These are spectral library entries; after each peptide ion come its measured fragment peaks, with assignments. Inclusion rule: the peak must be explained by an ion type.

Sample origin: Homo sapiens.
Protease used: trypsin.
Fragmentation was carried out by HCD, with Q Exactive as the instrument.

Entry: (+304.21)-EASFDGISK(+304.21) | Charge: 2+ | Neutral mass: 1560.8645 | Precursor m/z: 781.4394
peak, m/e, rel. int., label
1, 120.08, 101, immonium F
2, 305.21, 475, tag ion
3, 406.26, 306, a1+
4, 434.26, 999, b1+
5, 451.32, 542, y1+
6, 477.30, 131, a2+
7, 505.29, 472, b2+
8, 538.35, 949, y2+
9, 564.33, 110, a3+
10, 574.31, 73, b3-H2O+
11, 592.33, 444, b3+
12, 651.44, 135, y3+
13, 708.46, 958, y4+
14, 711.40, 154, a4+
15, 739.39, 151, b4+
16, 823.48, 218, y5+
17, 854.42, 992, b5+
18, 911.44, 607, b6+
19, 970.55, 133, y6+
20, 996.53, 255, a7+
21, 1024.53, 350, b7+
22, 1057.59, 145, y7+
23, 1111.56, 131, b8+
24, 1128.62, 168, y8+
END
Match confidence: 0.99

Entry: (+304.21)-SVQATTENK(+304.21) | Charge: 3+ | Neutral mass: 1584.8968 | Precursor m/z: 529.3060
peak, m/e, rel. int., label
1, 101.07, 345, immonium Q
2, 102.06, 109, immonium E
3, 185.09, 293, int(TT-H2O)
4, 203.10, 152, int(TT)
5, 231.10, 91, int(TE)
6, 305.21, 340, tag ion
7, 364.25, 53, a1+
8, 392.25, 711, b1+
9, 451.32, 400, y1+
10, 463.32, 165, a2+
11, 473.30, 134, b2-H2O+
12, 491.31, 999, b2+
13, 548.34, 94, y2-NH3+
14, 565.36, 540, y2+
15, 591.38, 123, a3+
16, 619.37, 935, b3+
17, 662.42, 79, a4+
18, 676.39, 78, y3-H2O+
19, 677.38, 51, y3-NH3+
20, 690.41, 371, b4+
21, 694.41, 208, y3+
22, 773.45, 99, b5-H2O+
23, 791.46, 68, b5+
24, 795.45, 113, y4+
END
Match confidence: 0.99

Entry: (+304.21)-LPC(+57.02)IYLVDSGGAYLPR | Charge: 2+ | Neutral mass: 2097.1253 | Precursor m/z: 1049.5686
peak, m/e, rel. int., label
1, 136.08, 80, immonium Y
2, 175.12, 73, y1+
3, 230.10, 56, int(PC(+57.02)-CO)
4, 255.14, 171, y2-NH3+
5, 258.09, 220, int(PC(+57.02))
6, 272.17, 141, y2+
7, 305.21, 468, tag ion
8, 371.17, 190, int(PC(+57.02)I)
9, 390.30, 626, a1+
10, 418.30, 999, b1+
11, 534.24, 118, int(PC(+57.02)IY)
12, 647.32, 86, y12-NH3++
13, 675.38, 86, b3+
14, 733.40, 70, y7+
15, 788.47, 65, b4+
16, 820.43, 897, y8+
17, 935.46, 118, y9+
18, 951.53, 55, b5+
19, 1034.53, 96, y10+
20, 1147.61, 75, y11+
21, 1310.67, 150, y12+
22, 1680.84, 522, y15+
END
Match confidence: 0.99